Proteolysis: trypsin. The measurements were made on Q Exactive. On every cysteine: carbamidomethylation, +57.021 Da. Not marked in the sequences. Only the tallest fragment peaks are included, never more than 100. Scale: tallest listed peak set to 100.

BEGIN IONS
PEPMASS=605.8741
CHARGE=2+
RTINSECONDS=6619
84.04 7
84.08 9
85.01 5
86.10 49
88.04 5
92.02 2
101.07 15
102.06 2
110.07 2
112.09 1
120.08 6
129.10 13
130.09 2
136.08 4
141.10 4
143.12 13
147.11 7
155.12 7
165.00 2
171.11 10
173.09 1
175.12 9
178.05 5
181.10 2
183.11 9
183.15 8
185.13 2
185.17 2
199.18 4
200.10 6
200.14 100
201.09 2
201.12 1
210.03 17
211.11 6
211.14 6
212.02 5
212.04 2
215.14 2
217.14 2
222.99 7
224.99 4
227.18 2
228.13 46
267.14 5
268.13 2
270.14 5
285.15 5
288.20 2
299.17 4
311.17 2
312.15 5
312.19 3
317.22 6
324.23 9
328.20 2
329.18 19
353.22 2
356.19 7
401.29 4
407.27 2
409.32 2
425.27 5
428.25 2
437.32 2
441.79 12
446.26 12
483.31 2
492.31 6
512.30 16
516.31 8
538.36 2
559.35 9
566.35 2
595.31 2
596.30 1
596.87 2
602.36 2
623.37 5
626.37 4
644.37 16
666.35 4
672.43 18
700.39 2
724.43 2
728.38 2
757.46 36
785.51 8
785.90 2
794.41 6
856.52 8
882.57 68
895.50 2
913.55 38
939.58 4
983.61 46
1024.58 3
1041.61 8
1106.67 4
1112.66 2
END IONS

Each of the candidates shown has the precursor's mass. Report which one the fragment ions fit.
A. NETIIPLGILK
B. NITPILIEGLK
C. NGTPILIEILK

The peptide is NITPILIEGLK (B).

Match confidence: 0.99
Fragment ions: 200.14 a(2), 882.57 y(8), 86.10 L/I immonium, 983.61 y(9), 228.13 b(2), 329.18 b(3), 672.43 y(6), 129.10 y(1)-18, 446.26 y(4), 441.79 y(8)(2+), 324.23 int. PIL, 559.35 y(5), 84.08 K-17 immonium, 183.15 int. PI-28, 785.51 y(7), 84.04 E-18 immonium, 147.11 y(1), 317.22 y(3), 211.14 int. PI, 211.11 b(2)-17, 492.31 y(9)(2+), 425.27 int. ITPI, 623.37 int. PILIEG, 312.15 b(3)-17, 199.18 int. IL-28, 312.19 int. ITP, 596.87 parent-18(2+), 102.06 E immonium, 215.14 int. IT, 227.18 int. IL, 130.09 y(1)-17, 566.35 int. PILIE, 437.32 int. PILI, 483.31 y(9)-18(2+), 428.25 y(4)-18, 311.17 b(3)-18
Probable second peptide in the scan: VAQGVLQDLLR/2 at m/z 606.36, with 171.11 b(2), 175.12 y(1), 288.20 y(2), 299.17 b(3), 356.19 b(4), 401.29 y(3), 516.31 y(4), 644.37 y(5), 757.46 y(6), 856.52 y(7), 913.55 y(8), 1041.61 y(9)